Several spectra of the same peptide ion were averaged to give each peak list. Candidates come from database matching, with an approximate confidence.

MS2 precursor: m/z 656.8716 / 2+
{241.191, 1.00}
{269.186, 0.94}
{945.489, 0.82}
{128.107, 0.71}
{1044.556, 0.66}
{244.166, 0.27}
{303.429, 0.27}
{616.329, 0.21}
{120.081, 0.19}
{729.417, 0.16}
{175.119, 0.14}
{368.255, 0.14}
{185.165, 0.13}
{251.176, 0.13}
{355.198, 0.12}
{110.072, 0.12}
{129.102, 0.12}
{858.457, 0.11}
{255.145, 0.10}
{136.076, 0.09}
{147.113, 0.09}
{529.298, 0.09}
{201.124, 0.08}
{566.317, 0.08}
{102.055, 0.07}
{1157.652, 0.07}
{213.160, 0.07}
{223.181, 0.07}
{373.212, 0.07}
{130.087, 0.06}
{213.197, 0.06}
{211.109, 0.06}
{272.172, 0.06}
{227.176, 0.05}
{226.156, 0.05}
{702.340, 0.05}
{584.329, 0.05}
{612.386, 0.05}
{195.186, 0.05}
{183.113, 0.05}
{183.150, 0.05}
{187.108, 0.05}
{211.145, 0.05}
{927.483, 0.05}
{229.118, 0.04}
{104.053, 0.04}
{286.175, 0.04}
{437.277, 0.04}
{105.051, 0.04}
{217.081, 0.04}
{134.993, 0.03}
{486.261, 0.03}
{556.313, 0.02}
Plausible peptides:
1) [+42.0106]-LLVSELSGVEPK 99%
Modified residues: acetylation on the N-terminus; Formula: C59H101N13O20; Monoisotopic mass: 1311.7286 Da; Share of listed intensity explained: 81%
Fragment assignments: y1+ +K = 147.113, y2+ +P = 244.166, y3+ +E = 373.212, y5+ +GV = 529.298, y6+ +S = 616.329, y7+ +L = 729.417, y8+ +E = 858.457, y9+ +S = 945.489, y10+ +V = 1044.556, y11+ +L = 1157.652, b2+ +[+42.0106]-LL = 269.186, b3+ +V = 368.255, b5+ +SE = 584.329, y1-H2O+ = 129.102, y1-NH3+ = 130.087, y2-H2O+ = 226.156, y3-H2O+ = 355.198, y9-H2O+ = 927.483, b2-H2O+ = 251.176, b4-H2O+ = 437.277, b5-H2O+ = 566.317, a1+ = 128.107, a2+ = 241.191, int(LS-H2O) = 183.113, int(LV-CO) = 185.165, int(VS) = 187.108, int(LS) = 201.124, int(VE-H2O) = 211.109, int(LV) = 213.160, int(SE) = 217.081, int(VE) = 229.118, imm. E = 102.055

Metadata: The biological source of the sample is Escherichia coli. Ions fragmented via HCD.